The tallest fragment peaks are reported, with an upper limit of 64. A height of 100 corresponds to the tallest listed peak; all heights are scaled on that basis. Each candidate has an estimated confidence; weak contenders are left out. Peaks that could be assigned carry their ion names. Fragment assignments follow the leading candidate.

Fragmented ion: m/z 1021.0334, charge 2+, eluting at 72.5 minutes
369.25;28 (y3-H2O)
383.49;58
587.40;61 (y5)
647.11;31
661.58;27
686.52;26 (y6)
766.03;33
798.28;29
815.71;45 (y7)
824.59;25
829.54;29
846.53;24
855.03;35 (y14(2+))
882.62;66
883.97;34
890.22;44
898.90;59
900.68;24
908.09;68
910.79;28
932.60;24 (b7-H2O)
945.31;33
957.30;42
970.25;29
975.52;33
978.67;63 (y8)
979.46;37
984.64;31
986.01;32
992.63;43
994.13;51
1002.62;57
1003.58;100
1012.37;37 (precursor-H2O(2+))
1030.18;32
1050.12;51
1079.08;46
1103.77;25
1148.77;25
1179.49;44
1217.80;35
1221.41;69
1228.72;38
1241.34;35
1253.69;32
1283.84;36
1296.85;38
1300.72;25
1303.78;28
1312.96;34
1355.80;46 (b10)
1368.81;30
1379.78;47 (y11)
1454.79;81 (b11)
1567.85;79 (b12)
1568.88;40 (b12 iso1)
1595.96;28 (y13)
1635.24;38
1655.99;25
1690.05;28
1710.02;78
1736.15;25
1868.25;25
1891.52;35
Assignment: [Carbamidomethyl]-FQLTDC[Carbamidomethyl]QIYEVLSVIR
Assignment confidence: 0.75
Measured neutral mass: 2040.052 Da

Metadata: The sample was obtained from Homo sapiens. The sample: material: brain tissue; extract: decellularized extracellular matrix. Cleavage enzyme: trypsin. Mass spectrometer LTQ Orbitrap Velos, fragmentation CID. The fragment scans are low resolution (about ±0.5 m/z).